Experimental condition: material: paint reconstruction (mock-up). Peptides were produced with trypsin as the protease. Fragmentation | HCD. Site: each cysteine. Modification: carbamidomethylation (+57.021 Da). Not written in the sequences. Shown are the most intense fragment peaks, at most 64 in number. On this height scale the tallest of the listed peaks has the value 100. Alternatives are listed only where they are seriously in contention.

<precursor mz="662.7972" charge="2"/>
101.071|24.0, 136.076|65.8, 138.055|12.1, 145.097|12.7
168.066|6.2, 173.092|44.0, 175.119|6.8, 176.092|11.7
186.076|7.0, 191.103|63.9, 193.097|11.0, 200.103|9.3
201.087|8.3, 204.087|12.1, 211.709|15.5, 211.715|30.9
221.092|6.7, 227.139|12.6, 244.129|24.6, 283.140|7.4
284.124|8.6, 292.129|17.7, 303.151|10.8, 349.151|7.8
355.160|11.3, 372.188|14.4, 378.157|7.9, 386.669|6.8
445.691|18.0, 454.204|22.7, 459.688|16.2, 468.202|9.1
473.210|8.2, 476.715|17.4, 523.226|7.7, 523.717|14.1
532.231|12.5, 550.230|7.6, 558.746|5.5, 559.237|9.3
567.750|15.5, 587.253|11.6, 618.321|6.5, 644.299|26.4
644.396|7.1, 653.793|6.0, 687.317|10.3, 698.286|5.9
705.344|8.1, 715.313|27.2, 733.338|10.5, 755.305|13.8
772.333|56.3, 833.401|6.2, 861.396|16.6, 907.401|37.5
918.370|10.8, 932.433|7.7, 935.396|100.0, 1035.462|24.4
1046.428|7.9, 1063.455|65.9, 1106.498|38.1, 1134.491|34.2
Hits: {"SDNRNQGYQATA": 0.99}
Mods: none
Formula: C52H81N19O22
Calculated mass: 1323.5804 Da
Share of listed intensity explained: 72%
Protein: Vitellogenin-1 (VTG1, P87498)
Location: 1451-1462
Species: Gallus gallus
Observed mass: 1323.580 Da
Peptide ends: one end was not made by the enzyme
Assigned peaks:
mz,ion
191.103,y_2+
473.210,b_4+
587.253,b_5+
715.313,b_6+
772.333,b_7+
386.669,b_7++
935.396,b_8+
468.202,b_8++
1063.455,b_9+
532.231,b_9++
1134.491,b_10+
567.750,b_10++
173.092,y_2-H2O+
244.129,y_3-H2O+
372.188,y_4-H2O+
698.286,b_6-NH3+
349.151,b_6-H2O++
755.305,b_7-NH3+
378.157,b_7-NH3++
918.370,b_8-NH3+
459.688,b_8-NH3++
1046.428,b_9-NH3+
523.226,b_9-H2O++
523.717,b_9-NH3++
558.746,b_10-H2O++
559.237,b_10-NH3++
687.317,a_6+
907.401,a_8+
1035.462,a_9+
1106.498,a_10+
653.793,p-H2O++
193.097,internal GY-CO
200.103,internal QA
221.092,internal GY
292.129,internal YQ
101.071,imm(Q)
136.076,imm(Y)